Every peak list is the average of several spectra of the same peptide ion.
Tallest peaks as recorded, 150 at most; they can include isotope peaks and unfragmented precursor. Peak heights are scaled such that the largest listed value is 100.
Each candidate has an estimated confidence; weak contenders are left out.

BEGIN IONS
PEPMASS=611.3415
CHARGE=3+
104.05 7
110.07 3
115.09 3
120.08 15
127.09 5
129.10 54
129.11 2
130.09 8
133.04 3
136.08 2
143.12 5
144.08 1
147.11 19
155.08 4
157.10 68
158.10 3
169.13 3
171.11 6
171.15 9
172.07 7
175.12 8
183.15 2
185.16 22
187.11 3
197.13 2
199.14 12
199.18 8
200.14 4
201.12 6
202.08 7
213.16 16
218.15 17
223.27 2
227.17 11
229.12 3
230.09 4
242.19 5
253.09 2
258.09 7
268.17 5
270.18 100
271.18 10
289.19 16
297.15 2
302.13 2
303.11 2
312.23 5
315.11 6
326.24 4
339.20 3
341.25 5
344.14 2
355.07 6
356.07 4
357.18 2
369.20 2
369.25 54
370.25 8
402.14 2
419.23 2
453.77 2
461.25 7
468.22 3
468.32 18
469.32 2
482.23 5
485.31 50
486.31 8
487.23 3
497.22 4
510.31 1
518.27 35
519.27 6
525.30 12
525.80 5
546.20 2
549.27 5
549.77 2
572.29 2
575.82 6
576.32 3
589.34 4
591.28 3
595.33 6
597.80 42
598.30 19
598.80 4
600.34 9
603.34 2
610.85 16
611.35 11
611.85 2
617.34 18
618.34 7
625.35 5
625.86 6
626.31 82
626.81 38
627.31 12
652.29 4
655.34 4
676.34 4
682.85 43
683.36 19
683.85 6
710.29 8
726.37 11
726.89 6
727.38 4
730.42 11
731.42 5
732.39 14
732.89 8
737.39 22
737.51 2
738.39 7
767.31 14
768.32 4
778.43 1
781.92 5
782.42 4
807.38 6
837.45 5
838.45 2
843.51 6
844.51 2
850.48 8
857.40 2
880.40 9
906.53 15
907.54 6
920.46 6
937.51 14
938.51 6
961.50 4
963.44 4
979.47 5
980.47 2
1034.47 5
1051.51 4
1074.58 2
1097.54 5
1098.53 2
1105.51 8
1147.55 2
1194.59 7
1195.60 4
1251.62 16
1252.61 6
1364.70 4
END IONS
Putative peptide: (carb)-LLVVIGPC(cam)SIHDPVAAK
Probability: 99%
Mods: carbamylation on the N-terminus and carbamidomethylation on C8; Molecular formula: C82H138N22O23S; Theoretical neutral mass: 1831.0026 Da; Organism: Escherichia coli; Order taken from the database: P13-V14
Peak identities:
147.11	y1
218.15	y2
289.19	y3
485.31	y5
600.34	y6
737.39	y7
369.20	y7^2
850.48	y8
937.51	y9
1097.54	y10
549.27	y10^2
1194.59	y11
597.80	y11^2
1251.62	y12
626.31	y12^2
1364.70	y13
682.85	y13^2
732.39	y14^2
781.92	y15^2
157.10	b1
270.18	b2
369.25	b3
468.32	b4
130.09	y1-17
200.14	y2-18
201.12	y2-17
129.10	a1
242.19	a2
341.25	a3
611.35	precursor^3
127.09	internal GP-28
143.12	internal IG-28
155.08	internal GP
169.13	internal PV-28
171.11	internal IG
171.15	internal VV-28
185.16	internal LV-28
197.13	internal PV
199.14	internal VV
213.16	internal LV
230.09	internal PC(cam)-28
253.09	internal HD
258.09	internal PC(cam)
268.17	internal IGP
312.23	internal LVV
315.11	internal GPC(cam)
339.20	internal PVAA
402.14	internal GPC(cam)S
710.29	internal PC(cam)SIHD
110.07	imm H
133.04	imm C(cam)
158.10	b1 isotope
271.18	b2 isotope
370.25	b3 isotope
469.32	b4 isotope
486.31	y5 isotope
549.77	y10^2 isotope
598.30	y11^2 isotope
598.80	y11^2 2nd isotope
626.81	y12^2 isotope
627.31	y12^2 2nd isotope
683.36	y13^2 isotope
683.85	y13^2 2nd isotope
732.89	y14^2 isotope
738.39	y7 isotope
782.42	y15^2 isotope
938.51	y9 isotope
1098.53	y10 isotope
1195.60	y11 isotope
1252.61	y12 isotope

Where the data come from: Sample from Escherichia coli. Fragmentation was carried out by HCD.